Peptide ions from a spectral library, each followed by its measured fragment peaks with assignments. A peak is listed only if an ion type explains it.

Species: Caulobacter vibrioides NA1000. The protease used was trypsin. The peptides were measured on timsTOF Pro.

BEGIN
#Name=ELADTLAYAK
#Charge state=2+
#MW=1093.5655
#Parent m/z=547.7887
mass/charge	intensity	Annotation
296.162	5	b3-18
306.142	6	internal-AYA
381.213	50	y3
411.190	9	b4-18
452.248	51	y4
512.237	21	b5-18
565.336	35	y5
625.325	8	b6-18
666.381	55	y6
696.355	5	b7-18
763.400	17	y7-18
781.407	67	y7
834.434	38	y8-18
852.445	100	y8
END
Assignment confidence: 99%

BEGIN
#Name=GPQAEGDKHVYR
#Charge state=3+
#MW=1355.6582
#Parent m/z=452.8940
mass/charge	intensity	Annotation
226.120	5	internal-PQ
283.138	7	b3
321.155	4	y2-17
338.181	25	y2
354.176	4	b4
433.887	12	y11^3
437.250	58	y3
574.309	100	y4
592.788	55	y10-18^2
601.798	8	y10^2
702.405	33	y5
817.429	15	y6
874.454	54	y7
985.485	28	y8-18
1003.495	42	y8
1056.525	6	y9-18
1074.533	92	y9
1185.565	84	y10-17
END
Assignment confidence: 99%

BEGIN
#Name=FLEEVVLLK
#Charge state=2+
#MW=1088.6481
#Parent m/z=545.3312
mass/charge	intensity	Annotation
261.160	11	b2
373.283	10	y3
600.302	10	b5-18
618.309	11	b5
700.459	44	y6
811.491	12	y7-18
829.501	100	y7
END
Assignment confidence: 99%

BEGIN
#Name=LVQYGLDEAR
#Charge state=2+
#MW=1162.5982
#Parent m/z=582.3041
mass/charge	intensity	Annotation
341.223	34	b3
490.222	48	y4
603.310	17	y5
660.331	90	y6
823.396	100	y7
933.435	60	y8-18
934.436	90	y8-17
951.449	70	y8
END
Assignment confidence: 99%